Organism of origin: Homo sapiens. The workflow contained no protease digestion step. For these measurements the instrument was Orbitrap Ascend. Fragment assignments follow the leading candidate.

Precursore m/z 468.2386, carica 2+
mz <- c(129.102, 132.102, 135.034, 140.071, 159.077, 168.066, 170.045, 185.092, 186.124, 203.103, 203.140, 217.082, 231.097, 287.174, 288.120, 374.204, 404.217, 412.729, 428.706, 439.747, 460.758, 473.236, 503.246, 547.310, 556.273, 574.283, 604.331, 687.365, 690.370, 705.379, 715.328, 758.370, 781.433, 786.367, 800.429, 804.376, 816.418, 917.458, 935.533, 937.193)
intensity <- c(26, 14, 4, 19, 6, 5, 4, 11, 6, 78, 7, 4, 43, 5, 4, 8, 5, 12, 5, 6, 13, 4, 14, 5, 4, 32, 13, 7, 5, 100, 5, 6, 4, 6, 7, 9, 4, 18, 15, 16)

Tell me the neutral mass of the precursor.
It comes to 934.463 Da, via (m/z − 1.00728) × 2.

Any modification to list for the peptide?
No, none.

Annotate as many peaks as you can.
132.102 y1
159.077 int(TG)
186.124 int(GK)
203.103 a2
203.140 y2
217.082 int(SE)
231.097 b2
287.174 int(TGK)
288.120 int(ETG)
374.204 int(TGKS)
547.310 y5
604.331 y6
687.365 y7-H2O
705.379 y7
715.328 b7-H2O
786.367 b8-H2O
804.376 b8
816.418 y8-H2O

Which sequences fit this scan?
TETGKSEAL
Probability: 0.99
Also possible: n/a

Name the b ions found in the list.
b2 and b8.

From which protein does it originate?
Nitric oxide synthase, inducible (NOS2, P35228), residues 545 to 553.